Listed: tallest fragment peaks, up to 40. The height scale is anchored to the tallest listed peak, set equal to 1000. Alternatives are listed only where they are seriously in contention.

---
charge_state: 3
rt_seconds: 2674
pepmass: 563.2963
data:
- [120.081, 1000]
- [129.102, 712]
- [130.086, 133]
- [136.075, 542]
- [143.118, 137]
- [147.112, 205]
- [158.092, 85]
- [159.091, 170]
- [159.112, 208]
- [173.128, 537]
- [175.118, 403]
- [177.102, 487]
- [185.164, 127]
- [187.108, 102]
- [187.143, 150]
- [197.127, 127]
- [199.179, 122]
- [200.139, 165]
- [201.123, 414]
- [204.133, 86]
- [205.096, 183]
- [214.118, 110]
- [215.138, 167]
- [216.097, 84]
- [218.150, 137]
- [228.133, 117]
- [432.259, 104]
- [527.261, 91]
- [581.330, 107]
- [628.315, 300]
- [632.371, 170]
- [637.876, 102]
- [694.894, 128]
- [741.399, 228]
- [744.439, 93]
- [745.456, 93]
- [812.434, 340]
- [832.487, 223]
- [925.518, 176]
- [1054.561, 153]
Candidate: GFLTSQELALTNTHR
Estimated probability: 0.99
PTMs: none | Chemical formula: C73H118N22O24 | Calculated monoisotopic mass: 1686.8689 Da | Mass error: -1.1 ppm | Share of listed intensity explained: 37% | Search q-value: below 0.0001 | Source protein: Exocyst complex component Sec10-like alpha-helical bundle domain-containing protein (PHATRDRAFT_48959, B7G909) | Protein positions: 693-707 | Protein's organism: Phaeodactylum tricornutum | Residues the ladder does not order: G1-F2, L3-Q6, T11-H14
Ion assignments:
ion	m/z
y1 +R	175.118
y5	628.315
y6 +L	741.399
y7 +A	812.434
y8 +L	925.518
y9 +E	1054.561
b2 +GF	205.096
y1-NH3	158.092
a2	177.102
immonium F	120.081

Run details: Organism: Phaeodactylum tricornutum. Recorded for this sample: material: cells. The protease used was trypsin. The mass spectrometer used for acquisition was Q Exactive Plus.